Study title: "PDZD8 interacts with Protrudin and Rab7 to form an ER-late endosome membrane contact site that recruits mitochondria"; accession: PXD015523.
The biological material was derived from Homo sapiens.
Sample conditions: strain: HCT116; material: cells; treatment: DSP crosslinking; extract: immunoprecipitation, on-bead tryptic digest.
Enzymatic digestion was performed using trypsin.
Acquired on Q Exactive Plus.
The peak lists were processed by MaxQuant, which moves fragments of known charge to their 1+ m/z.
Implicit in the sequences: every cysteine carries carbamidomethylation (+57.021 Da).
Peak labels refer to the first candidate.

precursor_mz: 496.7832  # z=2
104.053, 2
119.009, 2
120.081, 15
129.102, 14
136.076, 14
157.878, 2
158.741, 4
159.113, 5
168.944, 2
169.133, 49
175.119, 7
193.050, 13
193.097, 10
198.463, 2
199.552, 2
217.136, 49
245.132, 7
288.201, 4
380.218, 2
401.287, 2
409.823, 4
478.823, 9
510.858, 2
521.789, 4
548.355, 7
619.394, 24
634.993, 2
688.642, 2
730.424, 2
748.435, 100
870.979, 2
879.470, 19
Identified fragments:
  104.053 immonium M
  120.081 immonium F
  175.119 y1
  217.136 a2
  245.132 b2
  288.201 y2
  401.287 y3
  548.355 y4
  619.394 y5
  730.424 y6-H2O
  748.435 y6
  879.470 y7
Plausible peptides: {"LMEAFILR": "near certain, 99%"}
Elemental formula: C46H77N11O11S; Mass error: -0.6 ppm; Matched intensity: 62%; Cleavages seen: 7 of 7; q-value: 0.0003; Source protein: Cytoplasmic tRNA 2-thiolation protein 2 (CTU2, Q2VPK5); Protein's organism: Homo sapiens; Observed mass: 991.552 Da